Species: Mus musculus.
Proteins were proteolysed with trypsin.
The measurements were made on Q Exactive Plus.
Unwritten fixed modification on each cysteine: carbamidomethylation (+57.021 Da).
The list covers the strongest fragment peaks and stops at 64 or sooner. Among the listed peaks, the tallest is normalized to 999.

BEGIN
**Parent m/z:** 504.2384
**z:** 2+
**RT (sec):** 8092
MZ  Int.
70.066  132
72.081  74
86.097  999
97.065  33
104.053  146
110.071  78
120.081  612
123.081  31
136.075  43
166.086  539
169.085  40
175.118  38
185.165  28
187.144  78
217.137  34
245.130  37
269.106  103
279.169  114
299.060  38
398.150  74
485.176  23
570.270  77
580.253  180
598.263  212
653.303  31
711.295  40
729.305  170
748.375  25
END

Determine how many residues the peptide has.
8 amino acid residues.

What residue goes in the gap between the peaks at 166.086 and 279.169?
For a gap of 113.083, the match is leucine or isoleucine (L/I), with residue mass 113.084.

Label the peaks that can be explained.
ion	m/z
imm. L/I	86.097
imm. F	120.081
y1	166.086
b5	598.263
b5-18	580.253
b6	729.305
imm. M	104.053
y2	279.169
b2	269.106
imm. H	110.071
a5	570.270
b3	398.150
b6-18	711.295
int. LM	245.130
int. LM-28	217.137
b4	485.176

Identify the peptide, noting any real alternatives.
MHESLMLF
Posterior probability: 0.99

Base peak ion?
Peak at m/z 86.097, assigned imm. L/I: the immonium ion of leucine or isoleucine.

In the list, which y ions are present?
y1 and y2.

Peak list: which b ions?
b2, b3, b4, b5 and b6.